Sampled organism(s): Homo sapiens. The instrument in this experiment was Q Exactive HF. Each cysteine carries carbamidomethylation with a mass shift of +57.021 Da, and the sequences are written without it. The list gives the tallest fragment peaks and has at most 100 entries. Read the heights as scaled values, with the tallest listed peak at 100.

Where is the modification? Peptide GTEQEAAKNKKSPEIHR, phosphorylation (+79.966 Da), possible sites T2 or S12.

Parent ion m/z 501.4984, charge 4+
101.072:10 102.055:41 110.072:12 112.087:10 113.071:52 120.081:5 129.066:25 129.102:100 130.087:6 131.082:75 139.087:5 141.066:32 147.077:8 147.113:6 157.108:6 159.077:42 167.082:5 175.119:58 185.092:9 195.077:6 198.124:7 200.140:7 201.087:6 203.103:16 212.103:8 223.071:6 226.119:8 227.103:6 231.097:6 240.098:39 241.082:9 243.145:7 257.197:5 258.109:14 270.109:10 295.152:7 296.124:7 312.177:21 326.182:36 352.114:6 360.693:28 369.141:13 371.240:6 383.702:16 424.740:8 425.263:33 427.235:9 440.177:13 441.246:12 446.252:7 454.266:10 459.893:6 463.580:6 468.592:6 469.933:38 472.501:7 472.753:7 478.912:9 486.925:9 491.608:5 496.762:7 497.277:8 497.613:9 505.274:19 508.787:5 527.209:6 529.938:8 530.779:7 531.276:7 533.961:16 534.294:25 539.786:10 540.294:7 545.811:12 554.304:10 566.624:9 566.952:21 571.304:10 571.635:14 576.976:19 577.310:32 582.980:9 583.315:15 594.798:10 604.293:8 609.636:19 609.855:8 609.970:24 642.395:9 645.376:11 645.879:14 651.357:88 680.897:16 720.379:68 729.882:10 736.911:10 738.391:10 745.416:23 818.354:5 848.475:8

A fit to b(2) at 159.077, y(9)²⁺ at 594.798 and y(12)²⁺ at 729.882 is obtained with S12 and not with T2. S12 carries the modification: GTEQEAAKNKKS(+79.97)PEIHR.

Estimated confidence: confident
Identified fragments: Imm-Q (101.07); Imm-E (102.06); Imm-H (110.07); Imm-R-NH3 (112.09); a(2) (131.08); b(2)-H2O (141.07); y(1)-H2O (157.11); b(2) (159.08); y(1) (175.12); AK internal (200.14); EA internal (201.09); TE-CO internal (203.10); PE internal (227.10); TE internal (231.10); EQ-H2O internal (240.10); KN internal (243.15); KK internal (257.20); EQ internal (258.11); b(3)-H2O (270.11); y(2)-NH3 (295.15); y(2) (312.18); y(5)²⁺ (326.18); y(6)-H3PO4²⁺ (360.69); KNK internal (371.24); y(7)-H3PO4²⁺ (424.74); y(3) (425.26); y(12)³⁺ (486.93); b(5)-H2O (527.21); y(13)³⁺ (529.94); y(9)-H3PO4²⁺ (545.81); y(4) (554.30); y(9)²⁺ (594.80); y(10)-H3PO4²⁺ (609.86); y(11)-H3PO4²⁺ (645.38); y(11)-H3PO4²⁺ iso1 (645.88); y(5) (651.36); y(12)-H3PO4²⁺ (680.90); y(6)-H3PO4 (720.38); y(12)²⁺ (729.88); y(13)-H3PO4²⁺ (745.42); y(6) (818.35); y(7)-H3PO4 (848.48)